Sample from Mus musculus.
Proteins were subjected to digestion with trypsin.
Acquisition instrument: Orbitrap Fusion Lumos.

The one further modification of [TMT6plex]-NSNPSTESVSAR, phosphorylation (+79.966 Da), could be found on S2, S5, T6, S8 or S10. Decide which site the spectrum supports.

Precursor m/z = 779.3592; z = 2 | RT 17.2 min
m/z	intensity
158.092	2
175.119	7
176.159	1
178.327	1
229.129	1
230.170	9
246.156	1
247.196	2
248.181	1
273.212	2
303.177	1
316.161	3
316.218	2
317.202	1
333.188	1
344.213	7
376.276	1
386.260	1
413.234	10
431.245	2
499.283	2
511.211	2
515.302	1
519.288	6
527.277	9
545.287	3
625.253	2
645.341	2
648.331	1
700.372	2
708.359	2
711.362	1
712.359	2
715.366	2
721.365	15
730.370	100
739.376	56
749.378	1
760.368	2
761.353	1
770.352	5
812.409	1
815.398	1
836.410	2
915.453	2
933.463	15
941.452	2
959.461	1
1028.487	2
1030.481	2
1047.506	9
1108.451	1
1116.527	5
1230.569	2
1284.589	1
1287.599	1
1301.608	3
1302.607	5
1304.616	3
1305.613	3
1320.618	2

ion(s): b2 at 511.211, y9 at 933.463 and y10 at 1047.506 | fits: S2 | does not fit: S5. Agreement with b2 at 511.211, y9 at 933.463 and y10 at 1047.506 is found for S2 but not for T6. There is a fit between y5 at 519.288, y9 at 933.463 and y10 at 1047.506 and S2, and none between y5 at 519.288, y9 at 933.463 and y10 at 1047.506 and S8. site: S2 | peptide: [TMT6plex]-NS[Phospho]NPSTESVSAR.

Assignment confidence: 0.99
Peak annotations: y1 175.119, y2 246.156, y3 333.188, y5 519.288, y6 648.331, y7 749.378, y8 836.410, y9 933.463, y10 1047.506, b1 344.213, b2 511.211, b3 625.253, y1-NH3 158.092, y2-NH3 229.129, y3-NH3 316.161, y9-H2O 915.453, y10-NH3 1030.481, y11-H3PO4 1116.527, b2-H3PO4 413.234, b3-H3PO4 527.277, b5-H3PO4 711.362, b6-H3PO4 812.409, b7-H3PO4 941.452, b8-H3PO4 1028.487, b8-H2O 1108.451, a1 316.218, precursor-H3PO4²⁺ 730.370, precursor-H2O²⁺ 770.352, intact tag 230.170